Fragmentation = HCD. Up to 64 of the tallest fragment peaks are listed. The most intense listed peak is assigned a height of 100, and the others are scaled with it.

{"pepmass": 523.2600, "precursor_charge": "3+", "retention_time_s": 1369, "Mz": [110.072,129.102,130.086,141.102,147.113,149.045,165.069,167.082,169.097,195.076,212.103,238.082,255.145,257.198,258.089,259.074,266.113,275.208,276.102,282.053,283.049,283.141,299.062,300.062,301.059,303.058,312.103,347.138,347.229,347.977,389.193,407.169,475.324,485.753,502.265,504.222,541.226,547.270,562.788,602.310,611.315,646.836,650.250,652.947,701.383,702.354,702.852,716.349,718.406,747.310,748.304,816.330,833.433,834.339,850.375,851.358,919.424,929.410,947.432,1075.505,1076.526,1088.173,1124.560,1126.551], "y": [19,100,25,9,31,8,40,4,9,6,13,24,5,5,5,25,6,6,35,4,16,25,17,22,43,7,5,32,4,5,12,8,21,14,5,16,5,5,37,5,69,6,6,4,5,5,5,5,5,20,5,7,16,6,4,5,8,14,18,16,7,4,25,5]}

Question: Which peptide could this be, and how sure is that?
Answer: M[+15.9949]QAPPGHDQDSLKK - 90%

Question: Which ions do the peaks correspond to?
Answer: 110.072 (H immonium), 129.102 (y1-H2O), 130.086 (y1-NH3), 141.102 (int. AP-CO), 147.113 (y1), 169.097 (int. AP), 212.103 (b2-CH4SO), 257.198 (y2-H2O), 258.089 (b2-H2O), 259.074 (b2-NH3), 275.208 (y2), 276.102 (b2), 283.141 (b3-CH4SO), 347.138 (b3), 389.193 (int. PPGH), 407.169 (int. PGHD), 475.324 (y4), 485.753 (y8++), 504.222 (int. PPGHD), 562.788 (y10++), 602.310 (y11-H2O++), 611.315 (y11++), 646.836 (y12++), 650.250 (int. PGHDQD), 701.383 (y6-NH3), 702.354 (y13-NH3++), 702.852 (y13-NH3++ isotope), 718.406 (y6), 833.433 (y7), 1124.560 (y10)

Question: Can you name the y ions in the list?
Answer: y1, y2, y4, y6, y7, y8, y10, y11 and y12.

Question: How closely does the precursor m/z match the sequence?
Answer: We calculate m/z 523.2560, so the error is +7.7 ppm.